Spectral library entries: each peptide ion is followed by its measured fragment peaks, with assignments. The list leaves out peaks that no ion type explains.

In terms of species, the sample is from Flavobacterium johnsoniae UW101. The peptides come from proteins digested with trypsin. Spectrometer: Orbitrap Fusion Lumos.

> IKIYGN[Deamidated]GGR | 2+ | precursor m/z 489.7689
m/z 112.09 rel 1.3 ion immonium R-NH3 / m/z 136.07 rel 9.7 ion immonium Y / m/z 158.09 rel 1.9 ion y1-NH3 / m/z 175.12 rel 4.1 ion y1 / m/z 215.11 rel 1.5 ion y2-NH3 / m/z 224.17 rel 2.4 ion b2-H2O / m/z 225.16 rel 2.8 ion b2-NH3 / m/z 242.19 rel 25.7 ion b2
m/z 272.13 rel 1.5 ion y3-NH3 / m/z 289.16 rel 49.9 ion y3 / m/z 337.26 rel 4.5 ion b3-H2O / m/z 355.27 rel 16.3 ion b3 / m/z 386.18 rel 3.8 ion y4-H2O / m/z 387.16 rel 3.0 ion y4-NH3 / m/z 404.19 rel 12.0 ion y4 / m/z 405.25 rel 2.8 ion KIY internal
m/z 424.72 rel 2.0 ion y8-NH3++ / m/z 433.23 rel 17.6 ion y8++ / m/z 444.18 rel 2.9 ion y5-NH3 / m/z 461.21 rel 29.5 ion y5 / m/z 607.24 rel 2.0 ion y6-NH3 / m/z 624.27 rel 77.1 ion y6 / m/z 720.33 rel 2.3 ion y7-NH3 / m/z 737.35 rel 100.0 ion y7
m/z 865.45 rel 3.0 ion y8
Conf.: secure